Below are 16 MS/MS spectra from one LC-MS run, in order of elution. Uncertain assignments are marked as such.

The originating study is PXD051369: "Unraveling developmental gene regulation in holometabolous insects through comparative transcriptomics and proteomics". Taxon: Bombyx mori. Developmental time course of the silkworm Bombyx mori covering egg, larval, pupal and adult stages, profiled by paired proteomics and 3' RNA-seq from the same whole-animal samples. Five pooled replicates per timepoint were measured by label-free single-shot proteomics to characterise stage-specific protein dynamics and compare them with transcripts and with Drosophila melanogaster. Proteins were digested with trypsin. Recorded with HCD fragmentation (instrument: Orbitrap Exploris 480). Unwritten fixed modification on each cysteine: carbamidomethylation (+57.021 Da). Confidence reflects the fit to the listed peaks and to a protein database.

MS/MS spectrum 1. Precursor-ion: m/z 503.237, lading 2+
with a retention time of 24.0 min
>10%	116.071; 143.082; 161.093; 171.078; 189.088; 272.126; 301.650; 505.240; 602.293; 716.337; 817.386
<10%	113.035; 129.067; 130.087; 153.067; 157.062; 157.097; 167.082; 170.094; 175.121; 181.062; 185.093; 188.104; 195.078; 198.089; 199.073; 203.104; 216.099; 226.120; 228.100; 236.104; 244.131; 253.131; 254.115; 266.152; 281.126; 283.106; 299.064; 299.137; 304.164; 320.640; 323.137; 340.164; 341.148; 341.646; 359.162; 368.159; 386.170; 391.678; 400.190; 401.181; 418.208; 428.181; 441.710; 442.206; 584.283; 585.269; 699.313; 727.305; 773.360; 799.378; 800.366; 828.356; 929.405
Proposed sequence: STTNPSNER
Probability: 0.99
Matched intensity: 75%
Cleavages seen: 7 of 8
Peaks accounted for: y1 175.121, y2 304.164, y3 418.208, y4 505.240, y5 602.293, y5^2+ 301.650, y6 716.337, y7 817.386, b2 189.088, y3-17 401.181, y5-18 584.283, y5-17 585.269, y6-17 699.313, y7-18 799.378, y7-17 800.366, b2-18 171.078, b3-18 272.126, b4-18 386.170, a2 161.093, PS-28 internal 157.097, PS-18 internal 167.082, PS internal 185.093, TN-28 internal 188.104, TN-18 internal 198.089, TT internal 203.104, TN internal 216.099, NPS-18 internal 281.126, NPS internal 299.137, PSNE internal 428.181

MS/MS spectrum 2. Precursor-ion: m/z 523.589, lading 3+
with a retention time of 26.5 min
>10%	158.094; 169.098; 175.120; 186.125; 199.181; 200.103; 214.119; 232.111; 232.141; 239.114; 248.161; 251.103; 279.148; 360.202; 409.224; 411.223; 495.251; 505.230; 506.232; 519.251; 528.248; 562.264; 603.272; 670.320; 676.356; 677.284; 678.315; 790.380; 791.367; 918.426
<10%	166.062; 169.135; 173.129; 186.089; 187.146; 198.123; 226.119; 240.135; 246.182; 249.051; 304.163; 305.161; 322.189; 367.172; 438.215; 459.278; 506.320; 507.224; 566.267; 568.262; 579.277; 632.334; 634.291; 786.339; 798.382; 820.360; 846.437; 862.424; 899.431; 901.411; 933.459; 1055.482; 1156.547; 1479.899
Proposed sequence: NVAQTHQIDSN[Deamidated]GQR
Probability: 0.98
Matched intensity: 53%
Cleavages seen: 9 of 13
Protein's organism: Bombyx mori
Peaks accounted for: y1 175.120, y3 360.202, y5 562.264, y6 677.284, y7 790.380, y8 918.426, y9 1055.482, y9^2+ 528.248, y10 1156.547, y12^2+ 678.315, b2 214.119, y1-17 158.094, y8-17 901.411, y9-18^2+ 519.251, b6-17 634.291, b8-17^2+ 438.215, b9-18^2+ 495.251, a2 186.125, GQ internal 186.089, AQ internal 200.103, TH internal 239.114, QTH internal 367.172

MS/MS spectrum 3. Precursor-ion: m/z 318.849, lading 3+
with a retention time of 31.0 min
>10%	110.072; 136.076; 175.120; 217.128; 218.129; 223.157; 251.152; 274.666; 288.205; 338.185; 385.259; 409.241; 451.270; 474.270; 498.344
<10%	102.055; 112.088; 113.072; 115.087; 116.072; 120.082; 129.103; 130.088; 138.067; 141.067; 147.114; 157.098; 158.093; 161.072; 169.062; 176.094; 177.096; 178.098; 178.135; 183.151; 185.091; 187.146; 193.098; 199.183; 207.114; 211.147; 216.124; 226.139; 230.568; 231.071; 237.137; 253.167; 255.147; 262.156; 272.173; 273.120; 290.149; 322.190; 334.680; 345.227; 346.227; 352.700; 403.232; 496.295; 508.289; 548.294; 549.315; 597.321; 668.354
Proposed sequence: HLRPEFR
Probability: 0.25
Also possible: ATLADHVAR as its M+1 isotope (0.10)
Peaks accounted for (top candidate): y1 175.120, y2 322.190, y5^2+ 352.700, y6^2+ 409.241, b2 251.152, y1-17 158.093, a2 223.157, LRPE internal 496.295, immonium E 102.055, immonium H 110.072, immonium R-17 112.088, immonium F 120.082

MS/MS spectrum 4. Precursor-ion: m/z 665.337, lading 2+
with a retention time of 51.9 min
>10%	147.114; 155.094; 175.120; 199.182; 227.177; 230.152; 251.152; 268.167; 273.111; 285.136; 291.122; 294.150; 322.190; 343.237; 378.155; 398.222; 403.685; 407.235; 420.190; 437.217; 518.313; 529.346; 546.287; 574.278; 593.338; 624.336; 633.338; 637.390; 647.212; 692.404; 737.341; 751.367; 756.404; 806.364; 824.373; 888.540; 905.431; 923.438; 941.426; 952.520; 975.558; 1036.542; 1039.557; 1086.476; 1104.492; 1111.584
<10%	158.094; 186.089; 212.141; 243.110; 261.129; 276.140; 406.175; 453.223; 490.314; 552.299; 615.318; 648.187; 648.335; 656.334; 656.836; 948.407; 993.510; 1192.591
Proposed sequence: HH[Oxidation]SPVYSVIM[Oxidation]K
Probability: 0.45
Also possible: H[Oxidation]HSPVYSVIM[Oxidation]K (0.30)
Peaks accounted for (top candidate): y1 147.114, y2 294.150, y3 407.235, y5 593.338, y6 756.404, y8 952.520, y9 1039.557, b2 291.122, b3 378.155, b5 574.278, b6 737.341, b7 824.373, b8 923.438, y2-64 230.152, y2-18 276.140, y3-64 343.237, y6-64 692.404, y9-64 975.558, b2-18 273.111, b7-18 806.364, b7-18^2+ 403.685, b8-18 905.431, b8-18^2+ 453.223, precursor-64^2+ 633.338, precursor-18^2+ 656.334, H[Oxidation]SPV internal 437.217, precursor-18^2+ isotope 656.836

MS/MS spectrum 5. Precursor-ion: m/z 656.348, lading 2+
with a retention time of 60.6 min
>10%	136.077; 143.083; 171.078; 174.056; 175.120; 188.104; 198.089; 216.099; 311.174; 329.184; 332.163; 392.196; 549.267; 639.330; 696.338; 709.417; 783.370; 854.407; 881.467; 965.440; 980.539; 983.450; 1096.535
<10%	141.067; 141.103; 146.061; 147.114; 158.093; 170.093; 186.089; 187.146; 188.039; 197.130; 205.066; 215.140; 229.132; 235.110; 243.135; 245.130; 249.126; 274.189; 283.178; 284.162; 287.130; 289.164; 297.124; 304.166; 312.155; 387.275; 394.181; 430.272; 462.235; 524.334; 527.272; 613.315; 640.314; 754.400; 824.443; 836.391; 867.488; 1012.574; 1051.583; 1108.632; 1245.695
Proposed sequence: LW[Dioxidation]VGNGEHIVR
Probability: 0.90
Matched intensity: 19%
Cleavages seen: 7 of 10
Protein's organism: Bombyx mori
Peaks accounted for: y1 175.120, y2 274.189, y3 387.275, y4 524.334, y7 824.443, y8 881.467, y9 980.539, b2 332.163, y1-17 158.093, a2 304.166

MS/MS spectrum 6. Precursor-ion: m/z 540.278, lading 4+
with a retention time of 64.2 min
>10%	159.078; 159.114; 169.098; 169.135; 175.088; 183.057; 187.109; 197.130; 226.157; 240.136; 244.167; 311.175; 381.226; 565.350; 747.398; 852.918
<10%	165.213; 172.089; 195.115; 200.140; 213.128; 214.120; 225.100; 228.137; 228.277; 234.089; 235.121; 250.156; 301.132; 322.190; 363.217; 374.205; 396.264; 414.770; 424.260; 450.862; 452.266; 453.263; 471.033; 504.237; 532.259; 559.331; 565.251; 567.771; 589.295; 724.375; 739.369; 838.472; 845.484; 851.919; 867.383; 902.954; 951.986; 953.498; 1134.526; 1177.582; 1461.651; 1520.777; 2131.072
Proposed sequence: VSAPVNLYHSHDAW[Oxidation]LAHPK
Probability: 0.70
Peaks accounted for: y2 244.167, y3 381.226, y4 452.266, y5 565.350, y7 838.472, y8 953.498, y10 1177.582, y10^2+ 589.295, y12^2+ 739.369, y14^2+ 852.918, b2 187.109, y2-18 226.157, y3-18 363.217, b2-18 169.098, b3-18 240.136, a2 159.114, SA internal 159.078, PV-28 internal 169.135, PV internal 197.130, NL-28 internal 200.140, VN internal 214.120, HS internal 225.100, NL internal 228.137, HP internal 235.121, YH internal 301.132, PVN internal 311.175, LAH internal 322.190, PVNL internal 424.260

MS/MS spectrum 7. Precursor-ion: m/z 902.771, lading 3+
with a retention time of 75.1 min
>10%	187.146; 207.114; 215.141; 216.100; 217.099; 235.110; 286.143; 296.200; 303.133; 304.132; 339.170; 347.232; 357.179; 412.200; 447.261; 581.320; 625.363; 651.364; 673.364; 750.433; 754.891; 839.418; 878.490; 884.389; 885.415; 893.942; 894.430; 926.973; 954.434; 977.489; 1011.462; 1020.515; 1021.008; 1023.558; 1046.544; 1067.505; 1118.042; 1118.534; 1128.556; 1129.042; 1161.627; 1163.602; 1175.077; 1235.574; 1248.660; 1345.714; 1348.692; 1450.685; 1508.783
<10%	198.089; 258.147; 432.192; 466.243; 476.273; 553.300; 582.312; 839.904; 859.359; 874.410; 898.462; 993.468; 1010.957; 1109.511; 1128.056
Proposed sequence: FSSQSQSTGGQTYPSPWQVGKQYR as its M+2 isotope
Probability: 0.75
Also possible: FSSQSQSTGGQ[Deamidated]TYPSPWQVGKQYR as its M+1 isotope (0.15)
Peaks accounted for (top candidate): y3 466.243, y5 651.364, y6 750.433, y7 878.490, y9 1161.627, y9^2+ 581.320, y10 1248.660, y11 1345.714, y11^2+ 673.364, y12 1508.783, y12^2+ 754.891, y18^2+ 1020.515, y20^2+ 1128.056, b2 235.110, b2-18 217.099, b3-18 304.132, b4-18 432.192, b22-18^2+ 1175.077, a2 207.114, TGG-18 internal 198.089, TGG internal 216.100, SSQ internal 303.133, PWQ internal 412.200, y18^2+ isotope 1021.008, y20^2+ isotope 1128.556

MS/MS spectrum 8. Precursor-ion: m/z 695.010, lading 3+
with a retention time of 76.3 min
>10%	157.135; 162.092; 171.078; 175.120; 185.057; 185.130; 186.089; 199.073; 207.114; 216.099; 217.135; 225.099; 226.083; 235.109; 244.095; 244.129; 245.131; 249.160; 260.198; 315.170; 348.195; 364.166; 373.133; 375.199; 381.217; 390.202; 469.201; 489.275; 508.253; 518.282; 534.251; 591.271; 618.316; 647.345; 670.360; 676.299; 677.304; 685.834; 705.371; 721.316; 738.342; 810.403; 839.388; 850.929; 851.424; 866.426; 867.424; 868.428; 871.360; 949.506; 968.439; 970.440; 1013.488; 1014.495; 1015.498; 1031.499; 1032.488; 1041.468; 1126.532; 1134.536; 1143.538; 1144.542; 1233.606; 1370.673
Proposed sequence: FSFPSKDNKYYEANMIK as its M+1 isotope
Probability: 0.90
Matched intensity: 28%
Cleavages seen: 7 of 16
Peaks accounted for: y2 260.198, y6 705.371, y7 868.428, y8 1031.499, y14^2+ 850.929, b2 235.109, b16^2+ 968.439, y8-18 1013.488, y11-18 1370.673, y11-18^2+ 685.834, b3-18 364.166, a2 207.114, PSKDNK internal 670.360, y14^2+ isotope 851.424, y8-18 isotope 1014.495

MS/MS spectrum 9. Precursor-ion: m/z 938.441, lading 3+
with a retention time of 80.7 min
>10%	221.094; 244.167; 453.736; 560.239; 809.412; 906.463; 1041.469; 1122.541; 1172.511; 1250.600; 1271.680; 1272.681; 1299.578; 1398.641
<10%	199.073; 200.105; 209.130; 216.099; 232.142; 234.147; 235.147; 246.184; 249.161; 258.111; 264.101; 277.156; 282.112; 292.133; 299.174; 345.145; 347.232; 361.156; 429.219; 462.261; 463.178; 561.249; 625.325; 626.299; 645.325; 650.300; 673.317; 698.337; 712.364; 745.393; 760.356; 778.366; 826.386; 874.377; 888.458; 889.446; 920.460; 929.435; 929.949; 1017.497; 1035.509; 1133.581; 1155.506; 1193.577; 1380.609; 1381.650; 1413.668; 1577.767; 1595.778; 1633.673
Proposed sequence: KYNYGAETNMKVYGASEPPSYDLSK as its M+1 isotope
Probability: 0.85
Matched intensity: 57%
Cleavages seen: 16 of 24
Protein's organism: Bombyx mori
Peaks accounted for: y2 234.147, y3 347.232, y4 462.261, y5 625.325, y6 712.364, y7 809.412, y8 906.463, y8^2+ 453.736, y9 1035.509, y10 1122.541, y11 1193.577, y12 1250.600, y13 1413.668, b5 626.299, b7 826.386, b9 1041.469, b10 1172.511, y8-18 888.458, y8-17 889.446, y9-18 1017.497, y13-18^2+ 698.337, TN internal 216.099, YG internal 221.094, GAE internal 258.111, YGA internal 292.133, ETN internal 345.145, PPSYD internal 560.239

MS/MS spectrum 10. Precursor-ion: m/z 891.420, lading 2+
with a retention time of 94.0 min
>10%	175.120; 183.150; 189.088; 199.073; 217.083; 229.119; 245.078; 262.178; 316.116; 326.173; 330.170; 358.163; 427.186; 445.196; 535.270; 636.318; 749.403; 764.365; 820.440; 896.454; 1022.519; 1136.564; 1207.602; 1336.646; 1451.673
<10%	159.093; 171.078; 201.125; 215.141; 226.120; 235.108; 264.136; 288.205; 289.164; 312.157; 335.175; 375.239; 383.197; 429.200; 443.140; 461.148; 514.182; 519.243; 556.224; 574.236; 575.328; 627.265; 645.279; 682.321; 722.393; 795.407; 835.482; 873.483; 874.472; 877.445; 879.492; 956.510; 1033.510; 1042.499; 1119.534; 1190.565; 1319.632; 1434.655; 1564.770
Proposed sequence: SEIDEANMAAITCSLR as its M+1 isotope
Probability: 0.99
Matched intensity: 79%
Cleavages seen: 13 of 15
Protein's organism: Bombyx mori
Peaks accounted for: y1 175.120, y2 288.205, y3 375.239, y4 535.270, y5 636.318, y6 749.403, y7 820.440, y9 1022.519, y10 1136.564, y11 1207.602, y12 1336.646, y13 1451.673, y14 1564.770, b2 217.083, b3 330.170, b4 445.196, b5 574.236, b6 645.279, y10-17 1119.534, y11-17 1190.565, y13-17 1434.655, b2-18 199.073, b3-18 312.157, b4-18 427.186, b5-18 556.224, b6-18 627.265, a2 189.088, SL internal 201.125, IT internal 215.141, ID internal 229.119, DE internal 245.078, DEA internal 316.116, EID internal 358.163, IDEA internal 429.200

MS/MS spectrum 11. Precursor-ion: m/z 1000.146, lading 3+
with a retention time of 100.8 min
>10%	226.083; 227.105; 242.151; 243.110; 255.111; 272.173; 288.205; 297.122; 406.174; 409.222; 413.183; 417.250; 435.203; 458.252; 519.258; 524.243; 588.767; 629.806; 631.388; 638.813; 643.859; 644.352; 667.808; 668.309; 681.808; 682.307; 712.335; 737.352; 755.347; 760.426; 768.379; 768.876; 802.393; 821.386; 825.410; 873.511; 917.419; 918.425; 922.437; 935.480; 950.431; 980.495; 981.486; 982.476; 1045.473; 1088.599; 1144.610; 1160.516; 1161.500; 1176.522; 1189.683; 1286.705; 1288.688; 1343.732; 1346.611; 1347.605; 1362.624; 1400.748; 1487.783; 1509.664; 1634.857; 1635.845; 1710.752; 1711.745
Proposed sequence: RYDKEEEPEWFSGGPTSQLETIELR as its M+2 isotope
Probability: 0.90
Matched intensity: 55%
Cleavages seen: 16 of 24
Protein's organism: Bombyx mori
Peaks accounted for: y2 288.205, y3 417.250, y5 631.388, y6 760.426, y7 873.511, y9 1088.599, y11 1286.705, y11^2+ 643.859, y12 1343.732, y13 1400.748, y14 1487.783, y15 1634.857, b3 435.203, b6 821.386, b7 950.431, b8^2+ 524.243, b9 1176.522, b9^2+ 588.767, b10^2+ 681.808, b11 1509.664, b11^2+ 755.347, b14 1710.752, b23-17^2+ 1346.611, a7 922.437, EP internal 227.105, QL internal 242.151, PEW internal 413.183, b10^2+ isotope 682.307, b14 isotope 1711.745

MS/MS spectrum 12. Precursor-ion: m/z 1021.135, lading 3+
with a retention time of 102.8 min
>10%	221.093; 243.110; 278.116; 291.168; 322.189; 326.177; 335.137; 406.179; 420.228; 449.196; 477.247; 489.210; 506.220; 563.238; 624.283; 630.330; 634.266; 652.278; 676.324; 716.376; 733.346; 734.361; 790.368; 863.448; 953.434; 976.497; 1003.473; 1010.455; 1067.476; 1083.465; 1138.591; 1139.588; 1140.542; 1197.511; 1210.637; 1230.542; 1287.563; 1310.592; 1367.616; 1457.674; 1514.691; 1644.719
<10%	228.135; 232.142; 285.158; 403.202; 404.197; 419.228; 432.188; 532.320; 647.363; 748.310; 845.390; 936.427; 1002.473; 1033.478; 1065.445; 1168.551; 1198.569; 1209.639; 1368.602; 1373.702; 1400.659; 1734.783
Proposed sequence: GYGGLGYGGPGYGGLGYGGLGYGGYGGLGGGCGR as its M+1 isotope
Probability: 0.99
Matched intensity: 52%
Cleavages seen: 20 of 33
Peaks accounted for: y2 232.142, y4 449.196, y5 506.220, y6 563.238, y7 676.324, y8 733.346, y9 790.368, y10 953.434, y11 1010.455, y12 1067.476, y13 1230.542, y14 1287.563, y15 1400.659, y16 1457.674, y17 1514.691, y19 1734.783, b2 221.093, b3 278.116, b4 335.137, b11 936.427, GGL internal 228.135, GGLG internal 285.158, PGYGG internal 432.188

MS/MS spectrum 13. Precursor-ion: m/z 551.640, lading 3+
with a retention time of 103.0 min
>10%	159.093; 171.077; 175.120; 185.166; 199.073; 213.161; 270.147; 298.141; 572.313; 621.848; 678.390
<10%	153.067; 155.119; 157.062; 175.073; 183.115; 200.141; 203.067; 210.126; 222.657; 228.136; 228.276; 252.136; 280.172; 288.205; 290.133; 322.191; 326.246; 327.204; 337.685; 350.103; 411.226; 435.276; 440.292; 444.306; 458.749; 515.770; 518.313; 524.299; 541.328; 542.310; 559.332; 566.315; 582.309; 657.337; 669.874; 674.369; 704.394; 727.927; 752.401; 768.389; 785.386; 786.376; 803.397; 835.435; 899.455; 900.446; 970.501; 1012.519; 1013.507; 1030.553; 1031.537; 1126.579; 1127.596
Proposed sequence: [Delta:H(2)C(2)]-DGVLVINIEDDRIR
Probability: 0.90
Matched intensity: 74%
Cleavages seen: 11 of 13
Peaks accounted for: y1 175.120, y2 288.205, y3 444.306, y3^2+ 222.657, y4 559.332, y4^2+ 280.172, y5 674.369, y5^2+ 337.685, y7^2+ 458.749, y8^2+ 515.770, y9^2+ 572.313, y10^2+ 621.848, y11^2+ 678.390, y12^2+ 727.927, b2 199.073, b3 298.141, b4 411.226, y4-18 541.328, y4-17 542.310, y5-17 657.337, y6-17 786.376, y8-18 1012.519, y8-17 1013.507, y11-17^2+ 669.874, a2 171.077, a3 270.147, VL-28 internal 185.166, IN-28 internal 200.141, VL internal 213.161, IN internal 228.136, LVI internal 326.246, VIN internal 327.204, LVIN internal 440.292

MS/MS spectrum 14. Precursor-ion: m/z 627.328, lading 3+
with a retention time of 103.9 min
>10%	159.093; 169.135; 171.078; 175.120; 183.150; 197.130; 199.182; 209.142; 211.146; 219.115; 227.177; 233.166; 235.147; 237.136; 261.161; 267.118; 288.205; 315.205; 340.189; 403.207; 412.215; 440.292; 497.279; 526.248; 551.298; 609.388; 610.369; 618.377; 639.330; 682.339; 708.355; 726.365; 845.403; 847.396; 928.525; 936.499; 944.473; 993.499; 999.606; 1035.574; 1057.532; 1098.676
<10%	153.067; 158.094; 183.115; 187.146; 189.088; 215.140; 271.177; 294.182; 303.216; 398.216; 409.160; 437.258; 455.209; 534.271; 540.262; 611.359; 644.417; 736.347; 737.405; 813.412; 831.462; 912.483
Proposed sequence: VSMHALSPIVYMNYVR
Probability: 0.99
Matched intensity: 43%
Cleavages seen: 11 of 15
Protein's organism: Bombyx mori
Peaks accounted for: y1 175.120, y3 437.258, y4 551.298, y5 682.339, y6 845.403, y7 944.473, b4 455.209, b5 526.248, b6 639.330, b7 726.365, b8^2+ 412.215, b9 936.499, b10 1035.574, y1-17 158.094, y4-17 534.271, b7-18 708.355, b8-18^2+ 403.207, PI-28 internal 183.150, PI internal 211.146, YMN internal 409.160

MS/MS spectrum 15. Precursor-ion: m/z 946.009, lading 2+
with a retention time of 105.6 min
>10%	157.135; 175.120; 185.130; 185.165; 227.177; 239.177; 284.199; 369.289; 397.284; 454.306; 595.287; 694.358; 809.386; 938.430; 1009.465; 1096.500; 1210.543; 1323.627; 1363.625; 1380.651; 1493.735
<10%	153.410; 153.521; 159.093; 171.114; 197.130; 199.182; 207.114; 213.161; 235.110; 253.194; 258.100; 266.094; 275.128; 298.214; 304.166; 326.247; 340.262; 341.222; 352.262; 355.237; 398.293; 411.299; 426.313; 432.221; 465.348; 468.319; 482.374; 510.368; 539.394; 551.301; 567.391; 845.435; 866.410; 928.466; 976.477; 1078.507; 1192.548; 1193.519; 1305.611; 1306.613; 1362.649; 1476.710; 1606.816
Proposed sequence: LAVILGLNSAEDVYQER as its M+1 isotope
Probability: 0.99
Matched intensity: 80%
Cleavages seen: 15 of 16
Protein's organism: Bombyx mori
Peaks accounted for: y1 175.120, y2 304.166, y3 432.221, y4 595.287, y5 694.358, y6 809.386, y7 938.430, y8 1009.465, y9 1096.500, y10 1210.543, y11 1323.627, y12 1380.651, y13 1493.735, y14 1606.816, b2 185.130, b3 284.199, b4 397.284, b5 510.368, b6 567.391, y10-17 1193.519, y11-18 1305.611, y11-17 1306.613, y12-18 1362.649, y12-17 1363.625, y13-17 1476.710, a2 157.135, a4 369.289, a5 482.374, a6 539.394, AV internal 171.114, VI-28 internal 185.165, IL-28 internal 199.182, VI internal 213.161, IL internal 227.177, VIL internal 326.247

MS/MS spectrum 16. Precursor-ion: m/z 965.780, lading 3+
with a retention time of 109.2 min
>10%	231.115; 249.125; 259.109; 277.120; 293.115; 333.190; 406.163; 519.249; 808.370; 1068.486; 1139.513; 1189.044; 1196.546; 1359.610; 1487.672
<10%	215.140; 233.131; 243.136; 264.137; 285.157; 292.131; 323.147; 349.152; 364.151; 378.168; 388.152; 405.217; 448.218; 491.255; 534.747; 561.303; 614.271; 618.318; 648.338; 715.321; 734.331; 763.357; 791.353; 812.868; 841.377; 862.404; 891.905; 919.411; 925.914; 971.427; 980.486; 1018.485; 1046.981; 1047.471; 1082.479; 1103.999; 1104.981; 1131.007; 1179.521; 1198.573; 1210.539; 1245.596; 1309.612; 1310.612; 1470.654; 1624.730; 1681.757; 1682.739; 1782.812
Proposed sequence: [Acetyl]-AYELVANYFTGHQYQPYCSIDGTR
Probability: 0.75
Peaks accounted for: y3 333.190, y4 448.218, y5 561.303, y6 648.338, y7 808.370, y8 971.427, y9 1068.486, y9^2+ 534.747, y10 1196.546, y11 1359.610, y12 1487.672, y13 1624.730, y13^2+ 812.868, y14 1681.757, y14^2+ 841.377, y15 1782.812, y15^2+ 891.905, y17^2+ 1046.981, y18^2+ 1103.999, y19^2+ 1139.513, y20^2+ 1189.044, y21^2+ 1245.596, b2 277.120, b3 406.163, b4 519.249, b5 618.318, y10-17 1179.521, y12-17 1470.654, y19-17^2+ 1131.007, b2-18 259.109, b3-18 388.152, a2 249.125, a3 378.168, a4 491.255, EL-28 internal 215.140, EL internal 243.136, QY-28 internal 264.137, VAN internal 285.157, QY internal 292.131, YE internal 293.115, GHQ internal 323.147, ANY internal 349.152